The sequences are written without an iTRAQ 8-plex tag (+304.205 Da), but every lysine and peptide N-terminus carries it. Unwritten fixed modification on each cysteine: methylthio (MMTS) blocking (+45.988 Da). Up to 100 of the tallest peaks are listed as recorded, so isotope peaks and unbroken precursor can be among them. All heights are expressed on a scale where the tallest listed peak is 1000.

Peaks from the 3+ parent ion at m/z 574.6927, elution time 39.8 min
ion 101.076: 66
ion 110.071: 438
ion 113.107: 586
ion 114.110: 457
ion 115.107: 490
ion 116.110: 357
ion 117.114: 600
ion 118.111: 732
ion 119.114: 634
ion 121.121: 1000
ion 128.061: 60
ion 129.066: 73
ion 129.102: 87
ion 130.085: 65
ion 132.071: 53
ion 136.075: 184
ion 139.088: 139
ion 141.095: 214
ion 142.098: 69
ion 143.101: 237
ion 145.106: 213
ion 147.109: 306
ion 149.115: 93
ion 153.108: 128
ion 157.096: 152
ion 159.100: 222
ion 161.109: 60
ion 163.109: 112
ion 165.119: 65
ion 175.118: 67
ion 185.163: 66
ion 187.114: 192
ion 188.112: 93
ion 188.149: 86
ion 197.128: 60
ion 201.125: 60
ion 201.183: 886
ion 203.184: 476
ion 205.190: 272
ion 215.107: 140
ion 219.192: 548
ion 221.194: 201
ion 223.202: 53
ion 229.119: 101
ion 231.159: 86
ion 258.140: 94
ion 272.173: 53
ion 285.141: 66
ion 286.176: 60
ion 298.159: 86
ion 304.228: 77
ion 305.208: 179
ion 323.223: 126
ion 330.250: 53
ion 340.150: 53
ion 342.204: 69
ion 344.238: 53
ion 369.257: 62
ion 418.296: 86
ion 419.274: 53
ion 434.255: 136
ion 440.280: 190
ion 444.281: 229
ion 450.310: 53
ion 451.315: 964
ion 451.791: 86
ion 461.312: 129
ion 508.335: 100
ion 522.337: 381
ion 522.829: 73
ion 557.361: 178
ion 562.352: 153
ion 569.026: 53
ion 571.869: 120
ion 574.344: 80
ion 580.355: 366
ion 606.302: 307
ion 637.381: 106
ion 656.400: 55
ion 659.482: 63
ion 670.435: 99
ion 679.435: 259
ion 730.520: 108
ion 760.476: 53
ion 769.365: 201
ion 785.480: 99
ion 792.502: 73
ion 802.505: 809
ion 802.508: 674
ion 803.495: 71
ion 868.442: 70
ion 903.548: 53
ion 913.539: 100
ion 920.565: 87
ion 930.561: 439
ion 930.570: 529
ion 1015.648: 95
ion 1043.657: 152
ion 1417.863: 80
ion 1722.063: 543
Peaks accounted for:
* 451.32 = y1+
* 580.36 = y2+
* 679.44 = y3+
* 792.50 = y4+
* 920.57 = y5+
* 461.31 = b1+
* 231.16 = b1++
* 344.24 = b3++
* 802.51 = b4+
* 930.57 = b5+
* 1043.66 = b6+
* 522.34 = b6++
* 571.87 = b7++
* 562.35 = y2-H2O+
* 903.55 = y5-NH3+
* 451.79 = y5-H2O++
* 557.36 = b2-NH3+
* 785.48 = b4-NH3+
* 913.54 = b5-NH3+
* 659.48 = a3+
* 1015.65 = a6+
* 569.03 = precursor-NH3+++
* 1722.06 = precursor+
* 113.11 = tag reporter
* 114.11 = tag reporter
* 115.11 = tag reporter
* 116.11 = tag reporter
* 117.11 = tag reporter
* 118.11 = tag reporter
* 119.11 = tag reporter
* 121.12 = tag reporter
What it could be:
1) RLLDQIVEK - 0.99
Intensity explained: 49%
Protein: Far upstream element-binding protein 1 (FUBP1, Q96AE4)
Location: 162-170
Species: Homo sapiens
Precursor neutral mass: 1721.056 Da
Residues whose order the peaks leave open: none

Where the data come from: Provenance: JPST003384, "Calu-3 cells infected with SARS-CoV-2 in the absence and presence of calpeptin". The sample under study is from Homo sapiens. Recorded for this sample: strain: Calu-3; material: cells. Proteolysis was carried out with trypsin. Instrument of acquisition: TripleTOF 5600.